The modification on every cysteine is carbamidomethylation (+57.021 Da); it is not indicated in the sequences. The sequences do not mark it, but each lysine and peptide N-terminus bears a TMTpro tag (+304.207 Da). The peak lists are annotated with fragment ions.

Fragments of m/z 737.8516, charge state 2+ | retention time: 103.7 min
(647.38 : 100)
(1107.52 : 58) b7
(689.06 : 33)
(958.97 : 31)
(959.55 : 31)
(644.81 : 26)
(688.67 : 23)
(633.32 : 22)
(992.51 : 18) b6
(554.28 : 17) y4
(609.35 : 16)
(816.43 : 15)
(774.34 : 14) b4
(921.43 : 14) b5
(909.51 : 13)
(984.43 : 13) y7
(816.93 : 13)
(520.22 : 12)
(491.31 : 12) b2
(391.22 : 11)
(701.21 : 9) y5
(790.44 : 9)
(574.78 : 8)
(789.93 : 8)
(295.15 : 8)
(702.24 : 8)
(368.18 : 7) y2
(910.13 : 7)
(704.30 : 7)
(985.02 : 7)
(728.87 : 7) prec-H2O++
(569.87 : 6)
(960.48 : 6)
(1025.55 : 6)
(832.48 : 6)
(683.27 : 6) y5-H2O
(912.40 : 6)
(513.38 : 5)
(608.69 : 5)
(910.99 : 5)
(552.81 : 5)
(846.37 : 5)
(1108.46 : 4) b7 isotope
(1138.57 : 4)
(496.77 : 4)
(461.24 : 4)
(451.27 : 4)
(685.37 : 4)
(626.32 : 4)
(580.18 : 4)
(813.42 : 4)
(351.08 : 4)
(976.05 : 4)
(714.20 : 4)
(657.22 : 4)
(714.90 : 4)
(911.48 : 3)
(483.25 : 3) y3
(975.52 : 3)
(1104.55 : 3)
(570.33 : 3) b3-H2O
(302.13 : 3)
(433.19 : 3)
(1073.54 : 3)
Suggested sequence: GEPWFADWY, 0.99
Molecular formula: C67[13C]7H92N12[15N]2O18
Mass error: -0.2 ppm
Cleavages seen: 5 of 8
Protein match: D-alanyl-D-alanine carboxypeptidase (KY5_3125c, A0A291Q9J2)
Precursor neutral mass: 1473.689 Da
Cleavage: one end was not made by the enzyme
Order taken from the database: G1-E2, P3-W4, W8-Y9

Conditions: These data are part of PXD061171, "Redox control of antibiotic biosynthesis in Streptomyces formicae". The specimen is from Streptomyces formicae. Sample details: material: whole-cell biomass; medium: SFM agar; time: 5 days growth. Cleavage enzyme: trypsin. Peptides were fragmented with CID and the spectra were recorded on Orbitrap Eclipse. MS2 resolution: low (0.5 m/z tolerance).